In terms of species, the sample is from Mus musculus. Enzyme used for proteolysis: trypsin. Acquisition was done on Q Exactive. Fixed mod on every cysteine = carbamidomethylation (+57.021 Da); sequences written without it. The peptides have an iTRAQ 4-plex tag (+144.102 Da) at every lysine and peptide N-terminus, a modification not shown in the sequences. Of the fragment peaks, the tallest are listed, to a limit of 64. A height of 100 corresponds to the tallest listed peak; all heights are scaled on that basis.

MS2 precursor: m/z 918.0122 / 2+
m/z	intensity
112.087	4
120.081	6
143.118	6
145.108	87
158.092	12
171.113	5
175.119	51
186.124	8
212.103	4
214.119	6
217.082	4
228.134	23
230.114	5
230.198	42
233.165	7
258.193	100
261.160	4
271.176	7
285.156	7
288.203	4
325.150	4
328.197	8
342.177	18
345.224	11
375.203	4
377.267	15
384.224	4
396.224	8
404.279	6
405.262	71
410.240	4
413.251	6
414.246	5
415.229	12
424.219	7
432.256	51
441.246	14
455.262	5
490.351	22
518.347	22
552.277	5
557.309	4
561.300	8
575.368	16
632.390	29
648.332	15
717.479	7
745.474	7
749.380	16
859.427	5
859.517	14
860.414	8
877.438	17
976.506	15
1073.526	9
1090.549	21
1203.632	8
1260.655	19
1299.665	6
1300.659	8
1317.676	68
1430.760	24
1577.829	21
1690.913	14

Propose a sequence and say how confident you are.
LFIGGLNVQTSESGLR - 0.99

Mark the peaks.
{"112.087": "imm R-NH3", "120.081": "imm F", "143.118": "internal-IG-CO", "145.108": "intact tag", "158.092": "y(1)-NH3", "171.113": "internal-IG", "175.119": "y(1)", "186.124": "internal-NV-CO", "212.103": "internal-QT-H2O", "214.119": "internal-NV", "217.082": "internal-SE", "228.134": "internal-LN", "230.114": "internal-QT", "230.198": "a(1)", "233.165": "internal-FI-CO", "258.193": "b(1)", "261.160": "internal-FI", "271.176": "y(2)-NH3", "285.156": "internal-GLN", "288.203": "y(2)", "328.197": "y(3)-NH3", "342.177": "internal-NVQ", "345.224": "y(3)", "375.203": "internal-FIGG", "377.267": "a(2)", "384.224": "internal-GLNV", "405.262": "b(2)", "414.246": "y(4)-H2O", "415.229": "y(4)-NH3", "432.256": "y(4)", "455.262": "internal-LNVQ", "490.351": "a(3)", "518.347": "b(3)", "561.300": "y(5)", "575.368": "b(4)", "632.390": "b(5)", "648.332": "y(6)", "717.479": "a(6)", "745.474": "b(6)", "749.380": "y(7)", "859.427": "y(8)-H2O", "859.517": "b(7)", "860.414": "y(8)-NH3", "877.438": "y(8)", "976.506": "y(9)", "1073.526": "y(10)-NH3", "1090.549": "y(10)", "1203.632": "y(11)", "1260.655": "y(12)", "1299.665": "y(13)-H2O", "1300.659": "y(13)-NH3", "1317.676": "y(13)", "1430.760": "y(14)", "1577.829": "y(15)"}

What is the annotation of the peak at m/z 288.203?
The ion y(2) gives the peak at m/z 288.203; it corresponds to the last 2 residues (LR), charge 1+.

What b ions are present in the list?
b1, b2, b3, b4, b5, b6 and b7.